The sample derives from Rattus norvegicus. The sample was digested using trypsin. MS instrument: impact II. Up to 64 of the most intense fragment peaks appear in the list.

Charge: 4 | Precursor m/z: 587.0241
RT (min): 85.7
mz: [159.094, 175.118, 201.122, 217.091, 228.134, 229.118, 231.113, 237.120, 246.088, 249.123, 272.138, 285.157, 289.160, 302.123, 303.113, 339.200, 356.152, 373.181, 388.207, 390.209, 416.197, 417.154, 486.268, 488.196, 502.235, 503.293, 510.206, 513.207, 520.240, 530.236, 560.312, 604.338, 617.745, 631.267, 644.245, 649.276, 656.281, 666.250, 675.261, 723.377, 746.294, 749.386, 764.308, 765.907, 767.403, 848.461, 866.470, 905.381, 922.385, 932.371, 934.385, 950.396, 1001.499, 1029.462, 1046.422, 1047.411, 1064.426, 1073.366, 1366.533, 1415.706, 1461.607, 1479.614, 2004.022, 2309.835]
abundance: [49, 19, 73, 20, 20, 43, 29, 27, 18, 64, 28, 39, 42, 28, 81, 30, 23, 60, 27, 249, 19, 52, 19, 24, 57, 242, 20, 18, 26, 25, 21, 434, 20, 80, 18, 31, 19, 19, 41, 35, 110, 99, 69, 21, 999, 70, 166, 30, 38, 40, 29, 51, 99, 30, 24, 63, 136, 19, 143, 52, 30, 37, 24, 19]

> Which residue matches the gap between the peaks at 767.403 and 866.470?
The peaks are 99.067 apart, matching valine (V) with residue mass 99.068.

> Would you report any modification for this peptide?
Negative.

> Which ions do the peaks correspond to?
y1 at 175.12, y2 at 289.16, y3 at 390.21, y4 at 503.29, y5 at 604.34, y6 at 767.40, y7 at 866.47, b4 at 520.24, b5 at 649.28, b6 at 764.31, b8 at 1064.43, b11 at 1366.53, b12 at 1479.61, y3-NH3 at 373.18, y4-NH3 at 486.27, y6-H2O at 749.39, y7-H2O at 848.46, b5-H2O at 631.27, b6-H2O at 746.29, b7-H2O at 932.37, b8-H2O at 1046.42, b8-NH3 at 1047.41, b10-H2O^2 at 617.75, b11-NH3^2 at 675.26, b12-H2O at 1461.61, a2 at 249.12, internal-NI at 228.13, internal-NM at 246.09, internal-GNI at 285.16, internal-NMG at 303.11, internal-MGNI at 416.20, internal-NMGN at 417.15, internal-KDED at 488.20, immonium W at 159.09

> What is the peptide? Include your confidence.
EFKDEDWNMGNIVYTLTNR
P(correct): 99%

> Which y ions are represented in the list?
y1, y2, y3, y4, y5, y6 and y7.

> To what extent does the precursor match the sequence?
m/z (calc) = 587.0271; error = -5.2 ppm.